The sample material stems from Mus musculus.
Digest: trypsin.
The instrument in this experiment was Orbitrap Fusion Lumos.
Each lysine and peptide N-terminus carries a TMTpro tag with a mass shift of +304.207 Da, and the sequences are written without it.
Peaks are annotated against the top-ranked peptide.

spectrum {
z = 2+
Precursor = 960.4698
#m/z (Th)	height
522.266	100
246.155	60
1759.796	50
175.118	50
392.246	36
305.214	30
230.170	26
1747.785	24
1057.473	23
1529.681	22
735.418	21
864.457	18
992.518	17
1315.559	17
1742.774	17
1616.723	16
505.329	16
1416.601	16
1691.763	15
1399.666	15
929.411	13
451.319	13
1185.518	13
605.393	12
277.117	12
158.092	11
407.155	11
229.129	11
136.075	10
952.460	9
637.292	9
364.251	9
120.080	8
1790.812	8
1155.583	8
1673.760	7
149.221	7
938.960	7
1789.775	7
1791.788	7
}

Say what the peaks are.
| m/z | ion |
|---|---|
| 120.080 | immonium F |
| 136.075 | immonium Y |
| 158.092 | y1-NH3 |
| 175.118 | y1 |
| 229.129 | y2-NH3 |
| 246.155 | y2 |
| 277.117 | int. FE |
| 305.214 | tag ion |
| 364.251 | a1 |
| 392.246 | b1 |
| 407.155 | int. YQD |
| 505.329 | b2 |
| 522.266 | y4 |
| 637.292 | y5 |
| 735.418 | b4 |
| 864.457 | b5 |
| 992.518 | b6 |
| 1155.583 | b7 |
| 1185.518 | y9 |

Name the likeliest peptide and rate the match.
SLTEEQYQDFEAR (confidence 0.99)

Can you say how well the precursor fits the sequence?
That is an error of +0.9 ppm, since the calculated m/z is 960.4689.

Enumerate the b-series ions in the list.
b1, b2, b4, b5, b6 and b7.

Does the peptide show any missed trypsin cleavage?
None present.